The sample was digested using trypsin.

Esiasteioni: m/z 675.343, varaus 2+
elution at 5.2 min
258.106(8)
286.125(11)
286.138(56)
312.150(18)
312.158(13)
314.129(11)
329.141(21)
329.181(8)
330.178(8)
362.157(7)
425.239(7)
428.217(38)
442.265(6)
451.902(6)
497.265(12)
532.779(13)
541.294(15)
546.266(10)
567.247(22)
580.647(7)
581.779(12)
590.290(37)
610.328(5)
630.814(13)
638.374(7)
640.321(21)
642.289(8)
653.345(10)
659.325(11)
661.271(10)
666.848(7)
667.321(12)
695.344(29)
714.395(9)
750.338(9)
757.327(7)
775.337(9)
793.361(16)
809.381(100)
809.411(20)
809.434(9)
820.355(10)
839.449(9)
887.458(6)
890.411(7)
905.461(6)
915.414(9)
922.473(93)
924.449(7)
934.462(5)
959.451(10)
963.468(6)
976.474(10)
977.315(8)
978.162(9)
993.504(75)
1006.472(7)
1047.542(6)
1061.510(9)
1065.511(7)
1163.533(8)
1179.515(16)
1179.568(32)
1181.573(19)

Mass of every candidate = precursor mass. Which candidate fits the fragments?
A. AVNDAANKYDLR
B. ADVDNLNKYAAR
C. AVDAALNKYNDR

It is C, AVDAALNKYNDR. Matching the b and y ions to the spectrum gives 2 for A, 2 for B and 12 for C.

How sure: very strong
Peak identities:
* 258.106 = int. DAA
* 286.138 = b3
* 428.217 = b5
* 497.265 = y8²⁺
* 532.779 = y9²⁺
* 541.294 = b6
* 567.247 = y4
* 581.779 = y10-NH3²⁺
* 590.290 = y10²⁺
* 630.814 = y11-H2O²⁺
* 695.344 = y5
* 809.381 = y6
* 905.461 = y7-NH3
* 922.473 = y7
* 976.474 = y8-NH3
* 993.504 = y8
* 1179.568 = y10